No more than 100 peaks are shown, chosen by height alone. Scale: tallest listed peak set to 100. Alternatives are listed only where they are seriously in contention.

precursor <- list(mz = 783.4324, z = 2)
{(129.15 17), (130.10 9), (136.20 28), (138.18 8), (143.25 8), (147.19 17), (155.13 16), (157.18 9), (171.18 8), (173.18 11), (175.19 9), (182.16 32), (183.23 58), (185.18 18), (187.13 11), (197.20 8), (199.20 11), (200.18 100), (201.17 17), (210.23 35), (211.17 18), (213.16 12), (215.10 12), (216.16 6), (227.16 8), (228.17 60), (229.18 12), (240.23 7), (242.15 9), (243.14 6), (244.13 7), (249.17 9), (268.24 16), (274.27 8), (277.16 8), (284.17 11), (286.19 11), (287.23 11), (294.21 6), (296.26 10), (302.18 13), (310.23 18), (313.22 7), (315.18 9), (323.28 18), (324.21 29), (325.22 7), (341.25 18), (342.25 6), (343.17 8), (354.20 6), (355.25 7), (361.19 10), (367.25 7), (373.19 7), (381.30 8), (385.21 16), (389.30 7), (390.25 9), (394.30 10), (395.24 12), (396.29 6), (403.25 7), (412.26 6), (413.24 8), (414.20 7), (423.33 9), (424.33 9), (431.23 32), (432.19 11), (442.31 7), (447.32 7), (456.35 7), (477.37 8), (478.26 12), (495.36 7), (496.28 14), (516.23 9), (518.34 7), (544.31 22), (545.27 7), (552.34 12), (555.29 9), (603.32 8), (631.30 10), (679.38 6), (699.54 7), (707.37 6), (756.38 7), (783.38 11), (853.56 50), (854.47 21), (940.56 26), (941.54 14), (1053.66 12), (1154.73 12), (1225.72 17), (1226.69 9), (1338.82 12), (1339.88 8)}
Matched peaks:
| m/z | ion |
|---|---|
| 147.19 | y1 |
| 310.23 | y2 |
| 423.33 | y3 |
| 552.34 | y4 |
| 699.54 | y5 |
| 756.38 | y6 |
| 853.56 | y7 |
| 940.56 | y8 |
| 1053.66 | y9 |
| 1154.73 | y10 |
| 1225.72 | y11 |
| 1338.82 | y12 |
| 228.17 | b2 |
| 341.25 | b3 |
| 412.26 | b4 |
| 129.15 | y1-H2O |
| 518.34 | y9-H2O²⁺ |
| 210.23 | b2-H2O |
| 323.28 | b3-H2O |
| 324.21 | b3-NH3 |
| 394.30 | b4-H2O |
| 395.24 | b4-NH3 |
| 495.36 | b5-H2O |
| 496.28 | b5-NH3 |
| 200.18 | a2 |
| 313.22 | a3 |
| 136.20 | imm(Y) |
| 854.47 | y7+i |
| 941.54 | y8+i |
| 1226.69 | y11+i |
| 1339.88 | y12+i |
Putative IDs: {"QVIATLSPGFELYK": "99%"}
Modifications: none | Calculated mass: 1564.8501 Da | Share of listed intensity explained: 45% | Protein: Peptidoglycan-recognition protein (727472, A0A7M6UVZ7) | Protein positions: 164-177 | Organism: Apis mellifera

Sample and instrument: The biological source of the sample is Apis mellifera. Conditions of this sample: material: hemocytes; extract: cell-surface tryptic shaving peptides. Digested with trypsin. The fragmentation method was HCD, and the measurements were made on Orbitrap Exploris 240. Fragment m/z values are accurate only to about 0.5.